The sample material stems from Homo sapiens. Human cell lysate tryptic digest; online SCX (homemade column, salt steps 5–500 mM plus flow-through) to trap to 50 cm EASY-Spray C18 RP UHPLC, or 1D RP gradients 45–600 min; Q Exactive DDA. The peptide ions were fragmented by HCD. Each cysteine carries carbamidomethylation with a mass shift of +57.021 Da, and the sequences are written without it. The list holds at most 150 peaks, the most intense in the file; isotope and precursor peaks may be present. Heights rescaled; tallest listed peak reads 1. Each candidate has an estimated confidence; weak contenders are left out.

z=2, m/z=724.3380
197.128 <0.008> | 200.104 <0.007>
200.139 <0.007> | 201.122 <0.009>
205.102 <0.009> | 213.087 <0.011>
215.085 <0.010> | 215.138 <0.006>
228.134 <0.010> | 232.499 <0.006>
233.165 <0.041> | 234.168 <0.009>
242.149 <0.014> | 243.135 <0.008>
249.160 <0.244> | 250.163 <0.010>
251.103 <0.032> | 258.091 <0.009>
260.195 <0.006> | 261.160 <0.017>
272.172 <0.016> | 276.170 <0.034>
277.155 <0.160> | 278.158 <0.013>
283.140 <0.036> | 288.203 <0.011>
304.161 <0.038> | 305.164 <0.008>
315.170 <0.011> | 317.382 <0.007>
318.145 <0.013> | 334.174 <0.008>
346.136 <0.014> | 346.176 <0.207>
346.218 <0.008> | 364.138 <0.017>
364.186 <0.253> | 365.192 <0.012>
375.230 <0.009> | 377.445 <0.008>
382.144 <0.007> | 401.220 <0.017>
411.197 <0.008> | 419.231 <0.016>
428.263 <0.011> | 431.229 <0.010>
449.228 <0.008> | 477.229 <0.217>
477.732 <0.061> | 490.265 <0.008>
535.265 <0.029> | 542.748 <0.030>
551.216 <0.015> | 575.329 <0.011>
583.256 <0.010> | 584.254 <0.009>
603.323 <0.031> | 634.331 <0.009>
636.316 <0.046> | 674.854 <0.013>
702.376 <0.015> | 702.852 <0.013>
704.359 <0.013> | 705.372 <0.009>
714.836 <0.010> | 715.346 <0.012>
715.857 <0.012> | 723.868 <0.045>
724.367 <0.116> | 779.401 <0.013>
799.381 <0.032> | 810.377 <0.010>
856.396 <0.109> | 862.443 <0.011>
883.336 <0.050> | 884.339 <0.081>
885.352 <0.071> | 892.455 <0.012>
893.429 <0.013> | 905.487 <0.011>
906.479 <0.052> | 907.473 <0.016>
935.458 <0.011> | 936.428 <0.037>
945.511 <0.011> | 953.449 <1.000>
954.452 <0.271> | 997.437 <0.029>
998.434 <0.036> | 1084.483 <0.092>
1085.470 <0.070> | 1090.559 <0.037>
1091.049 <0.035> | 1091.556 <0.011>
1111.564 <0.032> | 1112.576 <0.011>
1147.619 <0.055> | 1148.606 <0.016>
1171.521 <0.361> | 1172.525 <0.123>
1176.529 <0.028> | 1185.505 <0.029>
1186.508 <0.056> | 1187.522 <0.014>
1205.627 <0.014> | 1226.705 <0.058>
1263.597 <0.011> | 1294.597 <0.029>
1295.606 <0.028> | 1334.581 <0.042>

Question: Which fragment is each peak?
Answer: 201.122: int SI, 249.160: a2, 250.163: a2 13C, 251.103: int YS, 277.155: b2, 278.158: b2 13C, 288.203: y2, 318.145: int PGY, 346.176: b3-H2O, 364.186: b3, 365.192: b3 13C, 375.230: y3, 382.144: int YSM, 477.229: y8 2+, 477.732: y8 2+ 13C, 535.265: y4, 542.748: y9 2+, 636.316: y5, 799.381: y6, 856.396: y7, 936.428: y8-NH3, 953.449: y8, 954.452: y8 13C, 1084.483: y9, 1171.521: y10, 1172.525: y10 13C, 1334.581: y11

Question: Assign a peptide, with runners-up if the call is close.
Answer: IYSMPGYTCSIR
ID confidence: 99%
Also possible: none found

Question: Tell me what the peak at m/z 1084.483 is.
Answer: The peak at m/z 1084.483 comes from y9, that is, the last 9 residues (MPGYTCSIR), charge 1+.

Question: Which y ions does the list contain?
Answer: y2, y3, y4, y5, y6, y7, y8, y9, y10 and y11.

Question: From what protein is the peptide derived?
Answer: Twinfilin-1 (TWF1, Q12792), residues 256 to 267.

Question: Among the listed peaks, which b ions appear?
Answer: b2 and b3.